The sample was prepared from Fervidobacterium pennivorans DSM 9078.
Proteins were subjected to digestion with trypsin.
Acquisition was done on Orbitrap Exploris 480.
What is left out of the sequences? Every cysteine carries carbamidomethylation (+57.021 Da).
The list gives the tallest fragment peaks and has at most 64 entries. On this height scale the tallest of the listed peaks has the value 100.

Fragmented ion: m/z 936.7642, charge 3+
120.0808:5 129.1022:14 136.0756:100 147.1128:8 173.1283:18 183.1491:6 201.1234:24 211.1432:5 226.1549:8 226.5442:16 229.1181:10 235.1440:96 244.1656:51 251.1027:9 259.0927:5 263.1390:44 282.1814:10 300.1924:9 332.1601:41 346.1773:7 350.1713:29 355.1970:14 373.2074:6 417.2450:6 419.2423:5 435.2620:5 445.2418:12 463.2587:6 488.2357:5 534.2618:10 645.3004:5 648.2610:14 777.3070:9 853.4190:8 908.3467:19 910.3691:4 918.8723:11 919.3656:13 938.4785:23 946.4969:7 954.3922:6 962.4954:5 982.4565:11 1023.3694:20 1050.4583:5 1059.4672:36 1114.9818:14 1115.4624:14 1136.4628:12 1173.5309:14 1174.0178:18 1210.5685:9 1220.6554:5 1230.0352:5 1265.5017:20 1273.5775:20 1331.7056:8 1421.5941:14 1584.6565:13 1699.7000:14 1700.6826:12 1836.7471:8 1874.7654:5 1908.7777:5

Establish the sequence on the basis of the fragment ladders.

The 3+ precursor ion, m/z 936.7642, has neutral mass 2807.271 Da.

y fragments, read from the C-terminus, starting with one water and one proton (19.018):
y1 147.1128: +128.0950 = K
y2 244.1656: +97.0528 = P
y3 373.2074: +129.0418 = E
y4 488.2357: +115.0283 = D
y5 648.2610: +160.0253 = C(+57.02)
y6 777.3070: +129.0460 = E
y7 908.3467: +131.0397 = M
y8 1023.3694: +115.0227 = D
y9 1136.4628: +113.0934 = L/I
y10 1265.5017: +129.0389 = E
y? 1421.5941: +156.0924 = a mass that would fit R, or G + V
y? 1584.6565: +163.0624 = Y
y? 1699.7000: +115.0435 = D
y? 1836.7471: +137.0471 = H
Subtracting the last y ion from MH+: 971.53 = an unread stretch

b series from the N-terminal end, starting value H+ (1.007):
b2 263.1390: +262.1317 = a mass that would fit V + Y
b3 350.1713: +87.0323 = S
b4 463.2587: +113.0874 = L/I

Given the precursor mass, the b ion at 463.2587 and the y ion at 1836.7471 break bonds that are 509.28 apart: an unread stretch

Putting the steps together: [gap 262.1317]SL[gap 509.28]HDY[gap 156.0924]ELDMECDEPK. This is not a full sequence. L stands for leucine or isoleucine, which have the same mass.

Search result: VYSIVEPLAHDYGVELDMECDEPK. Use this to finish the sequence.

262.1317 = VY (calculated 262.132)
509.28 = VEPLA (calculated 509.285)
156.0924 = GV (calculated 156.090)
Peptide mass: 2807.267 Da (calculated).

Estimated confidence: 99%
What each peak is:
  136.0756 imm. Y
  235.1440 a2+
  244.1656 y2+
  263.1390 b2+
  332.1601 b3-H2O+
  1059.4672 y18++
  350.1713 b3+
  201.1234 int. SI
  1273.5775 y22++
  1023.3694 y8+
  1265.5017 y10+
  908.3467 y7+
  173.1283 int. SI-CO
  1115.4624 y19-NH3++
  1421.5941 y12+
  355.1970 y3-H2O+
  129.1022 y1-H2O+
  1173.5309 y20++
  648.2610 y5+
  1699.7000 y14+
  1114.9818 y19-H2O++
  919.3656 y15++ M+1
  1584.6565 y13+
  1136.4628 y9+
  445.2418 b4-H2O+
  918.8723 y15++
  229.1181 int. VE
  282.1814 int. PLA
  777.3070 y6+
  300.1924 int. SIV
  251.1027 int. YS
  147.1128 y1+
  1836.7471 y15+
  226.1549 y2-H2O+
  954.3922 y16++
  183.1491 int. PL-CO
  463.2587 b4+
  373.2074 y3+
  211.1432 int. PL
  435.2620 a4+
  419.2423 int. PLAH
  1050.4583 y18-H2O++
  488.2357 y4+
  910.3691 y15-NH3++